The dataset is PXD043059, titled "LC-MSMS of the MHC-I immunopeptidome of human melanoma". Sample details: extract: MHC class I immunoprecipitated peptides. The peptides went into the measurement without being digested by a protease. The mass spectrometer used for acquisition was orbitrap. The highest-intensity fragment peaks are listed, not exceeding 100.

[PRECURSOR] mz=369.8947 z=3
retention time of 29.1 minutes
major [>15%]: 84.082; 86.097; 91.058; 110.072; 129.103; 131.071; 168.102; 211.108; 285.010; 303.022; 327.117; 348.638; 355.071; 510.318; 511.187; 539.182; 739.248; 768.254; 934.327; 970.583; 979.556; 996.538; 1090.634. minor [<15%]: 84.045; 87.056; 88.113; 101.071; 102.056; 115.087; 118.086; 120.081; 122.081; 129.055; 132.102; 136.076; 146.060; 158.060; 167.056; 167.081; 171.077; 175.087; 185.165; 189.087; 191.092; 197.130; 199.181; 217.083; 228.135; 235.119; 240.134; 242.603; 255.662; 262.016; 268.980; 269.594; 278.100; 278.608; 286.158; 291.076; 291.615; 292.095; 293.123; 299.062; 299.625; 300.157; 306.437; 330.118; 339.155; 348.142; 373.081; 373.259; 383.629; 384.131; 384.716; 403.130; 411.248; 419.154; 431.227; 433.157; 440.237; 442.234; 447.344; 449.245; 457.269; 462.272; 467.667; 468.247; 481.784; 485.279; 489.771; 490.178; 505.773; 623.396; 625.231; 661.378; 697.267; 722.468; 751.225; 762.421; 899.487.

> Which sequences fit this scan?
KEQVLHRVV
Match probability: 0.99
Not ruled out: none

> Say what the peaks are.
84.045 is immonium E-H2O; 84.082 is immonium K-NH3; 86.097 is immonium L/I; 101.071 is immonium Q; 102.056 is immonium E; 110.072 is immonium H; 118.086 is y(1); 240.134 is b(2)-H2O; 255.662 is y(4)²⁺; 373.259 is y(3); 468.247 is b(4)-NH3; 485.279 is b(4); 510.318 is y(4); 623.396 is y(5); 722.468 is y(6); 979.556 is y(8)

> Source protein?
E3 ubiquitin-protein ligase RNF10 (RNF10, Q8N5U6), residues 337 to 345.

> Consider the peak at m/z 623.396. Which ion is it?
You are looking at y(5) at m/z 623.396, which corresponds to the last 5 residues (LHRVV), charge 1+.